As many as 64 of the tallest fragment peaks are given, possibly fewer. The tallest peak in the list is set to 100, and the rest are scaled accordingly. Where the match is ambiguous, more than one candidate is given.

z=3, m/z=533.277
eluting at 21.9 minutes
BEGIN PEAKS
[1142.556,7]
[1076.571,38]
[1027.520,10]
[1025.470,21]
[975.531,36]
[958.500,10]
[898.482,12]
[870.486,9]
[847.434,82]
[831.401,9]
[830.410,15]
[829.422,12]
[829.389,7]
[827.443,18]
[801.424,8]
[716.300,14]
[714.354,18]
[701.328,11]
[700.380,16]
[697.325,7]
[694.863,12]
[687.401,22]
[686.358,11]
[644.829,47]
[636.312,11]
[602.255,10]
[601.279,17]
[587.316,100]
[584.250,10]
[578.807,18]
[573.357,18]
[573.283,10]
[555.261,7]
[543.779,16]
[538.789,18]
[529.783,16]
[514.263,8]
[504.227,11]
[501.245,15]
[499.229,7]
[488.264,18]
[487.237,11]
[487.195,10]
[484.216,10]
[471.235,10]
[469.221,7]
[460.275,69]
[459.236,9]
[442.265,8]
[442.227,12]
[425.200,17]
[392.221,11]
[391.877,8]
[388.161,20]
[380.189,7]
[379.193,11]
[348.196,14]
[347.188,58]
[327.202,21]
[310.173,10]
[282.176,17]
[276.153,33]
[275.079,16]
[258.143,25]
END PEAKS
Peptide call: [Glu->pyro-Glu]-EVVDPTKC[Carbamidomethyl]NLLAEK
Chance of being right: 70%
Precursor neutral mass: 1596.809 Da
Explained peaks:
BEGIN PEAKS
[1142.556,7] n/a
[1076.571,38] y(9)
[1027.520,10] n/a
[1025.470,21] b(9)
[975.531,36] y(8)
[958.500,10] y(8)-NH3
[898.482,12] n/a
[870.486,9] n/a
[847.434,82] y(7)
[831.401,9] n/a
[830.410,15] y(7)-NH3
[829.422,12] y(7)-H2O
[829.389,7] n/a
[827.443,18] n/a
[801.424,8] n/a
[716.300,14] n/a
[714.354,18] int(PTKC[Carbamidomethyl]NL)
[701.328,11] n/a
[700.380,16] n/a
[697.325,7] n/a
[694.863,12] n/a
[687.401,22] y(6)
[686.358,11] n/a
[644.829,47] y(11)²⁺
[636.312,11] y(11)-NH3²⁺
[602.255,10] n/a
[601.279,17] n/a
[587.316,100] y(10)²⁺
[584.250,10] n/a
[578.807,18] y(10)-NH3²⁺
[573.357,18] y(5)
[573.283,10] n/a
[555.261,7] n/a
[543.779,16] n/a
[538.789,18] y(9)²⁺
[529.783,16] y(9)-H2O²⁺
[514.263,8] n/a
[504.227,11] b(9)-H2O²⁺
[501.245,15] int(C[Carbamidomethyl]NLL)
[499.229,7] n/a
[488.264,18] y(8)²⁺
[487.237,11] n/a
[487.195,10] n/a
[484.216,10] n/a
[471.235,10] n/a
[469.221,7] n/a
[460.275,69] y(4)
[459.236,9] n/a
[442.265,8] y(4)-H2O
[442.227,12] int(DPTK)
[425.200,17] b(4)
[392.221,11] n/a
[391.877,8] n/a
[388.161,20] int(C[Carbamidomethyl]NL)
[380.189,7] n/a
[379.193,11] n/a
[348.196,14] n/a
[347.188,58] y(3)
[327.202,21] int(PTK)
[310.173,10] b(3)
[282.176,17] a(3)
[276.153,33] y(2)
[275.079,16] int(C[Carbamidomethyl]N)
[258.143,25] y(2)-H2O
END PEAKS

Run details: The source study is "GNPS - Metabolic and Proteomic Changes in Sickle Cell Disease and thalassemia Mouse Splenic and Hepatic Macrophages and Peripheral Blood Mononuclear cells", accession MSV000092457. organism=Mus musculus. Recorded for this sample: material: spleen macrophages; health: beta-thalassemia; genotype: Hbbth3/+ (heterozygous beta1/beta2 globin deletion). Enzyme used for proteolysis: trypsin. These spectra were measured on timsTOF Pro 2.